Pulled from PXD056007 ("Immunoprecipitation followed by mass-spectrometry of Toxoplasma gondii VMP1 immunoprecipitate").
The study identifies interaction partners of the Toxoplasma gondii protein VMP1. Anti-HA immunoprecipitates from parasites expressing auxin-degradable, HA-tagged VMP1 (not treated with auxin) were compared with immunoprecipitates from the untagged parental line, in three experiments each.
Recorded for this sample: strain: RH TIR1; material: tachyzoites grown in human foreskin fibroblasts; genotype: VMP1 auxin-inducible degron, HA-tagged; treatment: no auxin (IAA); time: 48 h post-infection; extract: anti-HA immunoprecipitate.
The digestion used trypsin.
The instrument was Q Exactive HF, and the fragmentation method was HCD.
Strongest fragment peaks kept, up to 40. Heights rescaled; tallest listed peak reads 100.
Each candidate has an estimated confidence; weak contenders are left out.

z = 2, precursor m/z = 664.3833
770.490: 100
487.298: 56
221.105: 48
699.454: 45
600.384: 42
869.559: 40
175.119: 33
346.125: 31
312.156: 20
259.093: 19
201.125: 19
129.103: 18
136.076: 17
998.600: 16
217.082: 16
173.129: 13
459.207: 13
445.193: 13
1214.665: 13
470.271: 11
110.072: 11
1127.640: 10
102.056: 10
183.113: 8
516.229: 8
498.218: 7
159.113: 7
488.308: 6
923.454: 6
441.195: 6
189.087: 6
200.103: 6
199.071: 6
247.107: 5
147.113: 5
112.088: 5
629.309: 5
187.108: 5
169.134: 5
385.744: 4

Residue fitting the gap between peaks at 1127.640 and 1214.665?
The residue mass of serine (S) is 87.032, which matches the gap of 87.025.

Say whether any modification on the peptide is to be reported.
Negative.

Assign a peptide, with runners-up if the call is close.
ISEEVAVIPSKR
Est. probability: 99%

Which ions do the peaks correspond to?
102.056  imm(E)
112.088  imm(R-17)
173.129  a2
175.119  y1
183.113  b2-18
189.087  int SE-28
199.071  int SE-18
201.125  b2
217.082  int SE
259.093  int EE
312.156  b3-18
346.125  int SEE
385.744  y7^2+
441.195  b4-18
445.193  int SEEV
459.207  b4
470.271  y4-17
487.298  y4
600.384  y5
629.309  b6
699.454  y6
770.490  y7
869.559  y8
998.600  y9
1127.640  y10
1214.665  y11